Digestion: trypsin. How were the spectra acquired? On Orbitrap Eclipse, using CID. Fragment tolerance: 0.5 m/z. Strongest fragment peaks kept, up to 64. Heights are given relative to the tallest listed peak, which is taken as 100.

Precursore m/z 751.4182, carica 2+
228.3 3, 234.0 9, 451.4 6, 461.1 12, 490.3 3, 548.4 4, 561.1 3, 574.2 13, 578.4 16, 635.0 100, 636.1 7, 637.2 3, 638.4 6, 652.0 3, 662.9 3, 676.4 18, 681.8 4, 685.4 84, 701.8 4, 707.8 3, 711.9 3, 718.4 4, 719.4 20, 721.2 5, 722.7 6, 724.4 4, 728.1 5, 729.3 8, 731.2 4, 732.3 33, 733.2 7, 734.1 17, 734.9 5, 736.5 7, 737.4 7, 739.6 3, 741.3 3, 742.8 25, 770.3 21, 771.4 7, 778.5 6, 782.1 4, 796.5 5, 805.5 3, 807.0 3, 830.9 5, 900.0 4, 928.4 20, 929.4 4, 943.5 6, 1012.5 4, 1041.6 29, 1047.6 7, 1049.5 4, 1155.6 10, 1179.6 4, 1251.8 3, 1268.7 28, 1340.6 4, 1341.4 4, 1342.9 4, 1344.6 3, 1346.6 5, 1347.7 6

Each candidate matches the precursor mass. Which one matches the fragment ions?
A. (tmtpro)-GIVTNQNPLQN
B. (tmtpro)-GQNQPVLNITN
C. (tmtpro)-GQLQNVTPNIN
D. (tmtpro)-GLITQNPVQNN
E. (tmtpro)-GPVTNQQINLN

B, sequence (tmtpro)-GQNQPVLNITN. b and y ions matched to peaks: 2 for A, 11 for B, 4 for C, 1 for D and 1 for E.

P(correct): 0.99
Ion assignments: 234.0 is y2; 461.1 is y4; 574.2 is y5; 770.3 is y7; 1012.5 is y9; 490.3 is b2; 732.3 is b4; 928.4 is b6; 1041.6 is b7; 1155.6 is b8; 1268.7 is b9; 733.2 is b4 M+1; 771.4 is y7 M+1; 929.4 is b6 M+1